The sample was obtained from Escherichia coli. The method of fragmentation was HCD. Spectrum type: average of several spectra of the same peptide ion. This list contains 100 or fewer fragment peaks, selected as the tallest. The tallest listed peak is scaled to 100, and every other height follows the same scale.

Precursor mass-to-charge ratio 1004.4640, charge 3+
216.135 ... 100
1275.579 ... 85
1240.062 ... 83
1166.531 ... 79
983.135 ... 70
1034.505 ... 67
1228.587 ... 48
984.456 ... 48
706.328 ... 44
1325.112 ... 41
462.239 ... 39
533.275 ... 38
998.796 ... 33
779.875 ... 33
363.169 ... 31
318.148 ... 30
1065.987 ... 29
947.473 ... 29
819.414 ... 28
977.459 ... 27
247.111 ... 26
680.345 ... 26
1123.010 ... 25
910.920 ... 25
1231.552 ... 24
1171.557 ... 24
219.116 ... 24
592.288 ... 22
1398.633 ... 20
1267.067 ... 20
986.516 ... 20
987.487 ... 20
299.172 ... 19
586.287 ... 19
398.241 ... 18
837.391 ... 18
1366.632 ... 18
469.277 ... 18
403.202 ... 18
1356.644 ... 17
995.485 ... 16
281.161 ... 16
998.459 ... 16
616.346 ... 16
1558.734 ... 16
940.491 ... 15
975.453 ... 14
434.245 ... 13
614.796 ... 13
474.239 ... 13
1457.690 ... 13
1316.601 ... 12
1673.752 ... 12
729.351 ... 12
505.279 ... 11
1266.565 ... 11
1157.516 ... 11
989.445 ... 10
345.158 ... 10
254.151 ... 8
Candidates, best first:
1) SKM[+15.9949]VAFSNYFFDTTQGHSQINGC[+57.0215]TVR	near certain, 99%
Formula: C130H195N37O42S2
Calculated monoisotopic mass: 3010.3702 Da
Backbone bonds with an ion: 20 of 25
From protein: Tryptophanase (tnaA, P0A853)
Protein positions: 126-151
Taxon: Escherichia coli
Identified fragments: 216.14 b2; 1275.58 y22++; 1240.06 y21++; 1166.53 y20++; 983.14 precursor-CH4SO+++; 1034.51 y9; 1228.59 y11; 984.46 y17++; 706.33 y6; 1325.11 y23++; 462.24 b4; 533.28 b5; 998.80 precursor-NH3+++; 779.88 y14++; 363.17 b3; 318.15 internal M[+15.9949]VA; 1065.99 y18++; 947.47 y8; 819.41 y7; 247.11 internal M[+15.9949]V; 680.35 b6; 1123.01 y19++; 910.92 y16++; 1231.55 y21-NH3++; 1171.56 y10; 219.12 internal AF; 592.29 y5; 1398.63 y24++; 1267.07 y22-NH3++; 299.17 b3-CH4SO; 586.29 y10++; 398.24 b4-CH4SO; 837.39 y15++; 1366.63 y24-CH4SO++; 469.28 b5-CH4SO; 1356.64 y12; 998.46 precursor-H2O+++; 616.35 b6-CH4SO; 1558.73 y14; 975.45 y17-H2O++; 434.25 a4; 614.80 y11++; 474.24 y8++; 1457.69 y13; 1316.60 y23-NH3++; 729.35 y13++; 505.28 a5; 1266.57 y22-H2O++; 1157.52 y20-H2O++; 989.45 b17++; 345.16 b3-H2O